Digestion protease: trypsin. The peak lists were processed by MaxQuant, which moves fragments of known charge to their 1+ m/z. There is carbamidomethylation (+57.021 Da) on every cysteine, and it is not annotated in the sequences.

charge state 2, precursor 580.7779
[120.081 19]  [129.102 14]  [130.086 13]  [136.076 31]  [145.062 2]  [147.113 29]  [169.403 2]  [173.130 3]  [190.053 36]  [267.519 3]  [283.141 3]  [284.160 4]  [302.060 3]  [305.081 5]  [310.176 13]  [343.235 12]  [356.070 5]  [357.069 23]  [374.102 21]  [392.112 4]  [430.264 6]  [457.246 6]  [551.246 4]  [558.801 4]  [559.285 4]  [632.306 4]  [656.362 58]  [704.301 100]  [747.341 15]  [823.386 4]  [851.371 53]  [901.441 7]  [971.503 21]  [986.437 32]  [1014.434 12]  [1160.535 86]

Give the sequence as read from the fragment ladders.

Precursor at m/z 580.7779 and 2+, hence neutral mass 1159.541 Da.

The y ladder begins at 19.018 (water plus a proton) and is read from the C-terminus:
y1 147.113: +128.095 = K
y3 343.235: +196.122 = a gap that could be P + V
y4 430.264: +87.029 = S
y6 656.362: +226.098 = a gap that could be E + P
y 971.503: +315.141 = a gap that could be E + W
Between the last y ion and the whole peptide (MH+): 189.05 = M(+15.99) with the terminal +42.01

b ions, from the N-terminus, starting at a proton (1.007):
b1 190.053: +189.046 = M(+15.99) with the terminal +42.01
b2 305.081: +115.028 = D
b3 392.112: +87.031 = S

b 392.112 plus y 656.362 differs from the neutral mass plus two protons by 113.08 = L/I

Sequence with mass gaps: (+42.01)-M(+15.99)DSL(226.098 Da)S(196.122 Da)K. Each L may be isoleucine.

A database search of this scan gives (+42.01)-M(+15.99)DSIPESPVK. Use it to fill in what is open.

PE accounts for the 226.098 gap (calc. 226.095).
PV accounts for the 196.122 gap (calc. 196.121).
Its calculated mass is 1159.543 Da, and the precursor gives 1159.541.

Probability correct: 99%
Peak annotations: 147.113 = y1 +K, 343.235 = y3 +PV, 430.264 = y4 +S, 656.362 = y6 +PE, 971.503 = y9 +DSI, 190.053 = b1 +(+42.01)-M(+15.99), 305.081 = b2 +D, 392.112 = b3 +S, 129.102 = y1-H2O, 130.086 = y1-NH3, 374.102 = b3-H2O, 284.160 = internal SPV